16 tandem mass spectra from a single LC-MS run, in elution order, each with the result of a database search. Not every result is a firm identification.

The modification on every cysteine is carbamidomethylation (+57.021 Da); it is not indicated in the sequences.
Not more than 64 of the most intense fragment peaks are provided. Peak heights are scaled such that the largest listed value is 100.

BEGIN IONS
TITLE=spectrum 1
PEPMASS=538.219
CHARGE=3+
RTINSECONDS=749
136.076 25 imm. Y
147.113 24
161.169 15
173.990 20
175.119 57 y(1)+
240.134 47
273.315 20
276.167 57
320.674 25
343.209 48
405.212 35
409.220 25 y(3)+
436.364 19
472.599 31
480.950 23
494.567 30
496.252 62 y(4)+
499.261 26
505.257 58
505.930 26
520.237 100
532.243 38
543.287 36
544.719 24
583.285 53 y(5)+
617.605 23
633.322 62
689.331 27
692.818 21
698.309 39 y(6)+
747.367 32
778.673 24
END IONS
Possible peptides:
- IGHHS(+79.97)TSDDSSAYR (low)
- IGHHST(+79.97)SDDSSAYR (very low)
- IGHHSTS(+79.97)DDSSAYR (very low)
Protein match: 2-oxoisovalerate dehydrogenase subunit alpha, mitochondrial (Bckdha, P50136)

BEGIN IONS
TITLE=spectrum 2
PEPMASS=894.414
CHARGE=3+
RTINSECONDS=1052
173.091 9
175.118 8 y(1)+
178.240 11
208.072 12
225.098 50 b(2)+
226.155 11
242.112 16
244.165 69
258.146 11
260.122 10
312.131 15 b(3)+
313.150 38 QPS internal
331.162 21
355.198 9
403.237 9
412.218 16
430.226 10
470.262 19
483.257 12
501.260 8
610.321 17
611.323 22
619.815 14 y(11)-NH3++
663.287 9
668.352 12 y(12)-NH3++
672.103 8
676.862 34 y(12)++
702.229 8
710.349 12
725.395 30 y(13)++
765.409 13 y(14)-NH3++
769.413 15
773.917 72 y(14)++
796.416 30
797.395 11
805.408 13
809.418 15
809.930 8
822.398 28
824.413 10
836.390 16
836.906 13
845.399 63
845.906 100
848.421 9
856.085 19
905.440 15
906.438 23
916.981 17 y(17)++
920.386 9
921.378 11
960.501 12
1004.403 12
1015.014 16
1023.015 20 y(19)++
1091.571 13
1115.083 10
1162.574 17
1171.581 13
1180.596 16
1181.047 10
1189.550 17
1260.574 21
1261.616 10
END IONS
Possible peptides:
- SHSGTS(+79.97)PDNTAPPPPPPRPQPSHSR (medium)
- SHSGT(+79.97)SPDNTAPPPPPPRPQPSHSR (very low)
- SHS(+79.97)GTSPDNTAPPPPPPRPQPSHSR (very low)
Protein match: RalBP1-associated Eps domain-containing protein 1 (Reps1, O54916)

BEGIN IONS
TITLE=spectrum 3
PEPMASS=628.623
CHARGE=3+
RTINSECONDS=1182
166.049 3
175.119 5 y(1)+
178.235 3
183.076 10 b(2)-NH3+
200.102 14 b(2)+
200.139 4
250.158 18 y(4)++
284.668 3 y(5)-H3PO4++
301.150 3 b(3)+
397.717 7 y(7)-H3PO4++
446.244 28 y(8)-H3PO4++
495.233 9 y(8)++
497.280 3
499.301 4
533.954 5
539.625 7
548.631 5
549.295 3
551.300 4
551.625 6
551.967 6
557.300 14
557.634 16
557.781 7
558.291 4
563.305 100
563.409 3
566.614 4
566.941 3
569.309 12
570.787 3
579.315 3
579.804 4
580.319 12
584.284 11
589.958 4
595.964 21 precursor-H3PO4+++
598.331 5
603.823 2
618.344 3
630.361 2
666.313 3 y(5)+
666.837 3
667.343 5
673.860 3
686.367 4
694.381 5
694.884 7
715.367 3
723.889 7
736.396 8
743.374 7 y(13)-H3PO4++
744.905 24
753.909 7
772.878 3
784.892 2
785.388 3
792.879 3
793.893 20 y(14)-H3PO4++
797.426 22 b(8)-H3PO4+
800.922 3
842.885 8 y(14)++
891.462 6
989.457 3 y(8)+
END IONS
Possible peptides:
- AQTTARVS(+79.97)PPES(+79.97)PRAR (medium)
- AQTT(+79.97)ARVSPPES(+79.97)PRAR (very low)

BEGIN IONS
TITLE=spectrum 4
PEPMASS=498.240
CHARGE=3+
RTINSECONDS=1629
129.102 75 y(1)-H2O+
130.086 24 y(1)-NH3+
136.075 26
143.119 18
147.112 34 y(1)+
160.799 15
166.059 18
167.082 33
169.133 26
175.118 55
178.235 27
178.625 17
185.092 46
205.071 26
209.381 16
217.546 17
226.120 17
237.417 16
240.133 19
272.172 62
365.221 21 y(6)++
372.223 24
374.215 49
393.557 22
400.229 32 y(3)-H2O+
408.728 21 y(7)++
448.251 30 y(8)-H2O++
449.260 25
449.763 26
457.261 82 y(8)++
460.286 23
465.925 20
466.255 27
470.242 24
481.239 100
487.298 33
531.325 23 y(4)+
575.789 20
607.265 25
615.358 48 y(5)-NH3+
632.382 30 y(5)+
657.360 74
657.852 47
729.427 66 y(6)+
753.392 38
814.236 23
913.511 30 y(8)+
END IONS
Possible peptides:
- ESS(+79.97)PVPSPTLDRK (medium)
- ES(+79.97)SPVPSPTLDRK (very low)
Protein match: Spectrin beta chain, non-erythrocytic 1 (Sptbn1, Q62261)

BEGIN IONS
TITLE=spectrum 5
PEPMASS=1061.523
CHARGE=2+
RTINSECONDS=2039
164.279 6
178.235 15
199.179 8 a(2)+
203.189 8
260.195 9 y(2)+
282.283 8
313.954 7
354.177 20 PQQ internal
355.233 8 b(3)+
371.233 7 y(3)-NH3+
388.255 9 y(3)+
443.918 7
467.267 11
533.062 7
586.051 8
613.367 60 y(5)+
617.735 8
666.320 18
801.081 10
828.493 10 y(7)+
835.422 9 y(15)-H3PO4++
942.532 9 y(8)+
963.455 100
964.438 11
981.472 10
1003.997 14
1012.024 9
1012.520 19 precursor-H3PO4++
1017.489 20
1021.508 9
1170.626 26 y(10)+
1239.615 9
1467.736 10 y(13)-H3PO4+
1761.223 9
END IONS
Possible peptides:
- LLQTTNNS(+79.97)PMNSKPQQIK (medium)

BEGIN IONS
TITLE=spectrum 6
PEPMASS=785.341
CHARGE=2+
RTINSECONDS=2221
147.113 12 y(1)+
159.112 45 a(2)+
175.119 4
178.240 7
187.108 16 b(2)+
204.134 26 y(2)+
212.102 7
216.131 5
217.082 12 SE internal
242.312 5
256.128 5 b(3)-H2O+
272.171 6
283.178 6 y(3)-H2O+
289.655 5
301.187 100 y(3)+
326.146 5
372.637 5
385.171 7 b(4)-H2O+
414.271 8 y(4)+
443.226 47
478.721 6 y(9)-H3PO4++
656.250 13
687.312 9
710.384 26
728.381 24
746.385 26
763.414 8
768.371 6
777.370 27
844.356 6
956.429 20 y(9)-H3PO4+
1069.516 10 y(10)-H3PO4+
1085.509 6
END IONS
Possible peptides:
- SVSEINS(+79.97)DDELPGK (high)
Mods: phosphorylation on S7
Theoretical neutral mass: 1568.6607 Da
Cleavages seen: 5 of 13
Protein match: TATA element modulatory factor (Tmf1, B9EKI3)

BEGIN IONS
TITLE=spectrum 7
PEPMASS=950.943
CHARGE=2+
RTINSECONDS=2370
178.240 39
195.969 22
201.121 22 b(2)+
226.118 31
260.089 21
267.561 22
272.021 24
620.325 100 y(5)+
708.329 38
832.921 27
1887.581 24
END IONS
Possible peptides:
- LSMPQSAAVNTT(+79.97)PPHNR (low)
- LSMPQS(+79.97)AAVNTTPPHNR (very low)
- LSMPQSAAVNT(+79.97)TPPHNR (very low)

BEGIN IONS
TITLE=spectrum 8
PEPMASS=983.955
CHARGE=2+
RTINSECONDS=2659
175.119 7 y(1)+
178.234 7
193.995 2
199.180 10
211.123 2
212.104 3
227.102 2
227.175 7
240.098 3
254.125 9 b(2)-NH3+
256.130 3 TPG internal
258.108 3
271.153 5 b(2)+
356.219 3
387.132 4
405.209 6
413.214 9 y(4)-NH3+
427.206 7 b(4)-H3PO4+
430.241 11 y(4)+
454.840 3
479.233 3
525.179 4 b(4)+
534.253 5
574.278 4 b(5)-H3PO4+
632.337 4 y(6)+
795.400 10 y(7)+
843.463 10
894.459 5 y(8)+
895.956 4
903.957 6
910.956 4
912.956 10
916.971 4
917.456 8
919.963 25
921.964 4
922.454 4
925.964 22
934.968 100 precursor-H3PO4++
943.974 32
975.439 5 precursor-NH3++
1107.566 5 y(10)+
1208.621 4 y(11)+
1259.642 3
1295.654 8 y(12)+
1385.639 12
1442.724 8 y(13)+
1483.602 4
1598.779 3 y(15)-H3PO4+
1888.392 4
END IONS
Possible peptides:
- NRSS(+79.97)FSTNVVYTTPGTR (low)
- NRS(+79.97)SFSTNVVYTTPGTR (low)
Protein match: Adenylate cyclase type 1 (Adcy1, O88444)

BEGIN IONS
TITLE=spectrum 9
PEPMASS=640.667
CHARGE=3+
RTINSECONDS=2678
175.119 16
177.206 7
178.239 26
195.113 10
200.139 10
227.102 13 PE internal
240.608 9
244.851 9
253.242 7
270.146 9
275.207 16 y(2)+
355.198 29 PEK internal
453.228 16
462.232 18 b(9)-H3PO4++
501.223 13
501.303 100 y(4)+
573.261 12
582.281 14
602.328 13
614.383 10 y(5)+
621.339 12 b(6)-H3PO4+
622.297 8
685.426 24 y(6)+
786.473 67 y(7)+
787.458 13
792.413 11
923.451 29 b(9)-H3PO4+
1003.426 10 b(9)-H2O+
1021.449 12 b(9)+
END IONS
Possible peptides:
- LTHS(+79.97)LSTSNITAIPEKK (very low)
- LTHSLS(+79.97)TSNITAIPEKK (very low)
- LT(+79.97)HSLSTSNITAIPEKK (very low)
- LTHSLSTS(+79.97)NITAIPEKK (very low)

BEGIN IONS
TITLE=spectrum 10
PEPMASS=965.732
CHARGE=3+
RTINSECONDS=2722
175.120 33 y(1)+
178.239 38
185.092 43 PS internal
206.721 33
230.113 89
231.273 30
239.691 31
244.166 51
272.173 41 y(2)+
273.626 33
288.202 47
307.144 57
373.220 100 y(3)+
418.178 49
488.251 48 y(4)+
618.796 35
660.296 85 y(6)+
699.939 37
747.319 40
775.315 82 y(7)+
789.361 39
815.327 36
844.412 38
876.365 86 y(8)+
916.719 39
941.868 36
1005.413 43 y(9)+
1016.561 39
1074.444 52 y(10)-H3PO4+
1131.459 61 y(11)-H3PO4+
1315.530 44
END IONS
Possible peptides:
- LPSS(+79.97)TDKEVVDTLSNGS(+79.97)ETDGDDTPR (very low)
- LPS(+79.97)STDKEVVDTLSNGS(+79.97)ETDGDDTPR (very low)
- LPSSTDKEVVDT(+79.97)LSNGS(+79.97)ETDGDDTPR (very low)
- LPSSTDKEVVDTLS(+79.97)NGS(+79.97)ETDGDDTPR (very low)

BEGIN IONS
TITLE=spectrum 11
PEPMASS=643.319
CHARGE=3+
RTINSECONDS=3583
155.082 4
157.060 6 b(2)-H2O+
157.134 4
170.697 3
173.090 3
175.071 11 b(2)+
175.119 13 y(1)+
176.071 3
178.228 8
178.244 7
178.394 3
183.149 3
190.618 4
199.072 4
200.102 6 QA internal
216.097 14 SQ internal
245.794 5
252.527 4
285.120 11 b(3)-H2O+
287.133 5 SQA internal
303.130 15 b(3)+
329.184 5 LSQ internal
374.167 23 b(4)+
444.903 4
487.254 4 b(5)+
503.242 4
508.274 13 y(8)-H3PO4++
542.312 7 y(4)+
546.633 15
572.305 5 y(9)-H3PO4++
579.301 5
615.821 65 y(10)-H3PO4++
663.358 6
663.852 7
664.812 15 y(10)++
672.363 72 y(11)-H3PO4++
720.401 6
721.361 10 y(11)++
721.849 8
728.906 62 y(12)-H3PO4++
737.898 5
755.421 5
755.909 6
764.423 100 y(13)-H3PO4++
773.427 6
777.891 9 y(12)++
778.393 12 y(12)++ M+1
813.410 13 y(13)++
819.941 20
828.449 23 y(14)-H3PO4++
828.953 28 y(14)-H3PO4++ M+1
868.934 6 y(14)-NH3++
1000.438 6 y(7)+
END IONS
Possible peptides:
- SSQALLSQLYQS(+79.97)PNRR (high)
Mods: phosphorylation on S12
Theoretical neutral mass: 1926.9313 Da
Cleavages seen: 8 of 15
Protein match: ELAV-like protein 4 (Elavl4, Q61701)

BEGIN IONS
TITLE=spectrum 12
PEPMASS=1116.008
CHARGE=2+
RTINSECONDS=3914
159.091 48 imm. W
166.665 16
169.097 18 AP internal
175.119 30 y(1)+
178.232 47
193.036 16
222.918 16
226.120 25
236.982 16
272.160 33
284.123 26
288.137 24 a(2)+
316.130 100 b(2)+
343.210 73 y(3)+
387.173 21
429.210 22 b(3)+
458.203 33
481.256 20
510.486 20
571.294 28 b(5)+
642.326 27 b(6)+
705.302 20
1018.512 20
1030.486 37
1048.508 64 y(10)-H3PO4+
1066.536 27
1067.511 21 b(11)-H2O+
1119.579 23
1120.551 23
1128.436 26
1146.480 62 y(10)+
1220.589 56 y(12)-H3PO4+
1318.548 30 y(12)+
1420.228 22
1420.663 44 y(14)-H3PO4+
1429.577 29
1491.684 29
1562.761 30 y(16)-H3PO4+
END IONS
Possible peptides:
- WEIAAAAAETAPTSTYSS(+79.97)PAR (medium)
- WEIAAAAAETAPTSTYS(+79.97)SPAR (very low)
Protein match: Heat shock protein 12A (Hspa12a, A0A494B917)

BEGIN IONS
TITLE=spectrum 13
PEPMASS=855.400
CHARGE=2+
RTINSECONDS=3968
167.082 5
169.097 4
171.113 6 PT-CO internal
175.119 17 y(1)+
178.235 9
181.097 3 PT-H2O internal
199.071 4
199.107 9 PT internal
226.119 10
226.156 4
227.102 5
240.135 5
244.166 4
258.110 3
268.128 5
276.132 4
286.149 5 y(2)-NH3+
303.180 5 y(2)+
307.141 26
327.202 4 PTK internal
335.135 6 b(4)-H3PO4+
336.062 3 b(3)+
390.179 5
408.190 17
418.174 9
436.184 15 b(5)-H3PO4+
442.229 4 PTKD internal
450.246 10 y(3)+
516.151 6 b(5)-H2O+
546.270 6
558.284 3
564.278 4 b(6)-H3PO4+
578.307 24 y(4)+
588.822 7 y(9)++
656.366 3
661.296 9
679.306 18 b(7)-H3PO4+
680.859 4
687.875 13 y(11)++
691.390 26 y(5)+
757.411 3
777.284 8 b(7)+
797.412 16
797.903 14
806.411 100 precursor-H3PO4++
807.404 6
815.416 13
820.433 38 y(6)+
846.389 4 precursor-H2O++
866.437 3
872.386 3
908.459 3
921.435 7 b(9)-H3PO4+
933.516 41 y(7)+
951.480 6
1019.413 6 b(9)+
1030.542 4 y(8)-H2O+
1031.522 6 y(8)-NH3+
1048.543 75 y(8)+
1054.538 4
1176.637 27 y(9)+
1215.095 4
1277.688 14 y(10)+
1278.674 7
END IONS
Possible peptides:
- (-17.03)-QGS(+79.97)PTKDIEIQFQR (high)
Mods: cyclisation to pyroglutamate on the N-terminus and phosphorylation on S3
Theoretical neutral mass: 1708.7822 Da
Cleavages seen: 11 of 13
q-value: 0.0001
Protein match: Rho guanine nucleotide exchange factor TIAM2 (Tiam2, Q6ZPF3)

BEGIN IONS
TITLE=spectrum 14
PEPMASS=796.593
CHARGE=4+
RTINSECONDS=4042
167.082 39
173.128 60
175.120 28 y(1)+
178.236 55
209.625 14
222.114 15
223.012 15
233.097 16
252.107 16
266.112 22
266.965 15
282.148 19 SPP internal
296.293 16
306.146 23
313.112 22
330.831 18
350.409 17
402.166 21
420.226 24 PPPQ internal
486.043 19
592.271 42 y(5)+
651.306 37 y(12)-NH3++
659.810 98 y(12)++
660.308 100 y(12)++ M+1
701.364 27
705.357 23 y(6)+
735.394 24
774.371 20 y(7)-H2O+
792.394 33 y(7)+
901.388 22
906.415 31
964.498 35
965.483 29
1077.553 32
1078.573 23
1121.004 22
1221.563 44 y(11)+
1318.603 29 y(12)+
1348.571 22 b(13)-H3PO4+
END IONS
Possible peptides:
- S(+79.97)LTEMSSDFGHSSPPPQPPSMNSLSSENR (very low)
- SLTEMSSDFGHSS(+79.97)PPPQPPSMNSLSSENR (very low)
- SLTEMS(+79.97)SDFGHSSPPPQPPSMNSLSSENR (very low)
- SLT(+79.97)EMSSDFGHSSPPPQPPSMNSLSSENR (very low)

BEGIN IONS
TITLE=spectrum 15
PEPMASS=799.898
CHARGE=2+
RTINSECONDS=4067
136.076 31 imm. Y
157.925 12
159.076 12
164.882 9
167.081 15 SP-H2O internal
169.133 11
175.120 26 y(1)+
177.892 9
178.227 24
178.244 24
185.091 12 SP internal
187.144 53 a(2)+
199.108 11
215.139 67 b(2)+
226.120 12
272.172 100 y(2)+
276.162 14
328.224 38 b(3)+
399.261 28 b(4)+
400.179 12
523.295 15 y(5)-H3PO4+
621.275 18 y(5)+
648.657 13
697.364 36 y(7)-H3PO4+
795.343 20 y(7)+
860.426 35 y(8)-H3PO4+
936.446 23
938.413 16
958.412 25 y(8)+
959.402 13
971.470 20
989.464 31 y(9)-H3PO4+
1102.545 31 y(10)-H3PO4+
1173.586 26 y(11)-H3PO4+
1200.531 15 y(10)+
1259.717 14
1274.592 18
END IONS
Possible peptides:
- TILALEYSSPAT(+79.97)PR (high)
Mods: phosphorylation on T12
Theoretical neutral mass: 1597.7753 Da
Cleavages seen: 8 of 13
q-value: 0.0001
Protein match: XK-related protein 7 (Xkr7, Q5GH64)

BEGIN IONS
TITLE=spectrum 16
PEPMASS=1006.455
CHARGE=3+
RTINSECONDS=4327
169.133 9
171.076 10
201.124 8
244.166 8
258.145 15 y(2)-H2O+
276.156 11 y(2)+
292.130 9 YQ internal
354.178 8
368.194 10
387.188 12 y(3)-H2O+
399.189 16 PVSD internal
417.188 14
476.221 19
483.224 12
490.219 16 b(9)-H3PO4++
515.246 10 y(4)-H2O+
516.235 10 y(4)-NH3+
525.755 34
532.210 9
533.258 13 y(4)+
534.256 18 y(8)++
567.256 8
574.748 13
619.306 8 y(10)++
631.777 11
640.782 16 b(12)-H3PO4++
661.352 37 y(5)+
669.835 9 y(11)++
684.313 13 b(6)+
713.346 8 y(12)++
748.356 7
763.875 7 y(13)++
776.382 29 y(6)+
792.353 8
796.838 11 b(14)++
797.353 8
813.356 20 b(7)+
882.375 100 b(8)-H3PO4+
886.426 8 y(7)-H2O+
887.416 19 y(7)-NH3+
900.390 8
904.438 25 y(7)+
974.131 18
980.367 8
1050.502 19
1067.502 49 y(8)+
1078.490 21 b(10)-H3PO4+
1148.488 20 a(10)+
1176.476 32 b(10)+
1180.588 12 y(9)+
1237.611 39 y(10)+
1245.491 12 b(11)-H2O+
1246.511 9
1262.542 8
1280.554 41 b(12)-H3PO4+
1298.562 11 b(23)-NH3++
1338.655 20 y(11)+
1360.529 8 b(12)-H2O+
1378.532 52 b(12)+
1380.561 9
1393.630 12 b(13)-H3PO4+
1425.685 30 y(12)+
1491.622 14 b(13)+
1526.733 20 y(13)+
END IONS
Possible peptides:
- (-17.03)-QGFPDRES(+79.97)PVSDLTSTGLYQDKQEEK (high)
Mods: cyclisation to pyroglutamate on the N-terminus and phosphorylation on S8
Theoretical neutral mass: 3016.3339 Da
Cleavages seen: 15 of 25
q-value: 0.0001
Protein match: Microtubule-associated protein 1B (Map1b, P14873)

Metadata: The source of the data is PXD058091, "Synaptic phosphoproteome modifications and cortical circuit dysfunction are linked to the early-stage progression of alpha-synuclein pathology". organism=Mus musculus. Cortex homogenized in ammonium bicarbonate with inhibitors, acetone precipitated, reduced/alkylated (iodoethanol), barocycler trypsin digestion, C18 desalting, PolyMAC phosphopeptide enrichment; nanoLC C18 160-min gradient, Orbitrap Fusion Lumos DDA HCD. Sample conditions: strain: C57; material: sensorimotor cortex homogenate; treatment: alpha-synuclein preformed fibrils; time: 3 months post-injection; extract: phosphopeptide enrichment (PolyMAC). Enzyme: trypsin. MS/MS on Orbitrap Fusion Lumos, fragmentation by HCD.